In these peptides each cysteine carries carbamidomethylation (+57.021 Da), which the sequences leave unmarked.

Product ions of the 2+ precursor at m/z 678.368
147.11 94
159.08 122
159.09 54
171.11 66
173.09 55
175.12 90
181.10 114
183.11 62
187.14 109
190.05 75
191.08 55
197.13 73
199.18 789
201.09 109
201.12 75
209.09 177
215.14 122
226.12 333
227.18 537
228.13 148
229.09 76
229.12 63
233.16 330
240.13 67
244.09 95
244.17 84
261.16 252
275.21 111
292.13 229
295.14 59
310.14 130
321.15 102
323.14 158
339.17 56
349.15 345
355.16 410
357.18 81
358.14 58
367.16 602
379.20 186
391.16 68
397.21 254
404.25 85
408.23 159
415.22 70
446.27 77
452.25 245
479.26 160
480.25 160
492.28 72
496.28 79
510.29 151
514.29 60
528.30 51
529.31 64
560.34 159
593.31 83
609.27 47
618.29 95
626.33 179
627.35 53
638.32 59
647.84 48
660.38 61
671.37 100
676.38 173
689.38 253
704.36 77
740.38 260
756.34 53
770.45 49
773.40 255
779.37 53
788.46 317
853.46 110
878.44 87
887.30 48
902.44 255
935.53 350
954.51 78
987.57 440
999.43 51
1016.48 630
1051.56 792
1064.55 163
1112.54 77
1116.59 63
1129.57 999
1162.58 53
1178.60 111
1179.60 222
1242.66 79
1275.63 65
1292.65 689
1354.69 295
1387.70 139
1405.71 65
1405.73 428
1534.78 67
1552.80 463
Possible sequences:
  IIINEFFAFNK 0.90
Molecular formula: C67H98N14O16
Calculated mass: 1354.7285 Da
Bonds covered: 10 of 10
From protein: H+/nucleoside cotransporter (SMACR_03600, A0A8S9A7L5)
Protein positions: 528-538
Protein's organism: Sordaria macrospora
Measured neutral mass: 1354.721 Da
Interpreted peaks: 147.11: y_1, 199.18: a_2, 227.18: b_2, 261.16: y_2, 339.17: internal INE-H2O, 357.18: internal INE, 391.16: internal NEF, 408.23: y_3, 479.26: y_4, 626.33: y_5, 773.40: y_6, 902.44: y_7, 1016.48: y_8, 1112.54: y_9-NH3, 1129.57: y_9, 1242.66: y_10

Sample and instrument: The material is from Sordaria macrospora. Experimental condition: material: mycelium; medium: biomalt maize medium (BMM), liquid; time: 3 days growth; extract: anti-TagRFP-T pulldown, in-gel tryptic digest. The digestion used trypsin. Tandem mass spectra were obtained on Q Exactive HF. The peak lists were processed by MaxQuant, which moves fragments of known charge to their 1+ m/z.